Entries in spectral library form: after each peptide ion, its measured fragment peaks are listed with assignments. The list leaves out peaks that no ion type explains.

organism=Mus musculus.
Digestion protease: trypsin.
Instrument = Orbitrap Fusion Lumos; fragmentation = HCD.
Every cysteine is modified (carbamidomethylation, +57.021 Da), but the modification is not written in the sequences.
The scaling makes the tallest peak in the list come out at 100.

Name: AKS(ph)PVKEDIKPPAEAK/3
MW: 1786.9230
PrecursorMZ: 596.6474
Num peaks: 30
147.112 12 y1
182.128 4 b2-H2O
200.139 31 b2
218.149 22 y2
242.186 5 int. IK
266.149 9 int. PPA
269.160 11 b3-H3PO4
306.671 17 y6^2+
370.718 5 y7^2+
395.193 8 int. PPAE
515.280 13 y5
539.817 5 b10-H3PO4^2+
563.988 21 p-H3PO4^3+
588.808 4 b10^2+
594.325 9 y6-H2O
612.335 100 y6
682.372 9 int. PVKEDI
711.401 20 y13^2+
736.911 10 b14-H3PO4^2+
737.406 11 b14-H3PO4^2+ M+1
740.430 11 y7
745.914 27 y14-H3PO4^2+
785.903 4 b14^2+
786.398 6 b14^2+ M+1
837.445 14 b8-H3PO4
935.416 11 b8
950.528 12 b9-H3PO4
968.537 4 y9
1048.504 7 b9
1097.580 5 y10
How sure: 0.99

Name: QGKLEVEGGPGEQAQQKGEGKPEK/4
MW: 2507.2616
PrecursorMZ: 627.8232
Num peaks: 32
284.124 12 int. PGE
373.207 62 y3
537.609 100 y15^3+
556.304 16 b5
556.615 11 y16^3+
556.950 18 y16^3+ M+1
558.323 16 y5
600.322 16 y11^2+
623.318 11 p-H2O^4+
623.570 23 p-NH3^4+
623.821 18 p-NH3^4+ M+1
638.350 28 b6-NH3
655.840 17 y12-NH3^2+
664.350 20 y12^2+
728.875 20 y13^2+
744.388 35 y7
748.866 11 y14-NH3^2+
757.382 55 y14^2+
767.399 12 b7-NH3
797.399 10 y15-NH3^2+
805.910 92 y15^2+
834.418 21 y16^2+
854.423 10 y17-NH3^2+
862.931 63 y17^2+
872.479 12 y8
880.450 13 b9-H2O
881.442 20 b9-NH3
898.461 13 b9
918.453 13 y18-H2O^2+
927.452 10 y18^2+
927.952 16 y18^2+ M+1
1000.542 10 y9
How sure: 0.99